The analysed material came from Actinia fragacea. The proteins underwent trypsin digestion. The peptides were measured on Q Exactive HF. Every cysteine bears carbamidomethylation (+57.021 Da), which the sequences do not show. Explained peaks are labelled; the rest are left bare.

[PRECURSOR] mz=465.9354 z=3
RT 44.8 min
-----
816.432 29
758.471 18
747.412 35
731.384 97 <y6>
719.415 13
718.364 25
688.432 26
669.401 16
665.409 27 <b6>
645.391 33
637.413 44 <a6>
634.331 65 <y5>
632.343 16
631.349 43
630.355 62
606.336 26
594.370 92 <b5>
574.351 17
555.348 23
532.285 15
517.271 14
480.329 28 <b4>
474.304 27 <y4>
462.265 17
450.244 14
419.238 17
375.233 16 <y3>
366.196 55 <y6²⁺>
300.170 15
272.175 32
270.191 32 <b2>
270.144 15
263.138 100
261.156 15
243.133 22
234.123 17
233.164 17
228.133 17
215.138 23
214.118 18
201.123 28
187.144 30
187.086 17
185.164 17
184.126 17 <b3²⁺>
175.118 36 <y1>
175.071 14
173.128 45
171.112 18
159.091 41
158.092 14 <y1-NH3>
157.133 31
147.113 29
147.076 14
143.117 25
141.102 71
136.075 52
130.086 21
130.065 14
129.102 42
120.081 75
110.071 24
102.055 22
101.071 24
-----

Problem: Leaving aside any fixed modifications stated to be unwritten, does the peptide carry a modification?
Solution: Nope.

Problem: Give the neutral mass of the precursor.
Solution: That works out to 1394.784 Da: (m/z − 1.00728) × 3.

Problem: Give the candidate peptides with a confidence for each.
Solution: {"RLPLNAPCVSLR": 0.99}

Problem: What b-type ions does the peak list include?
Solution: b2, b3, b4, b5 and b6.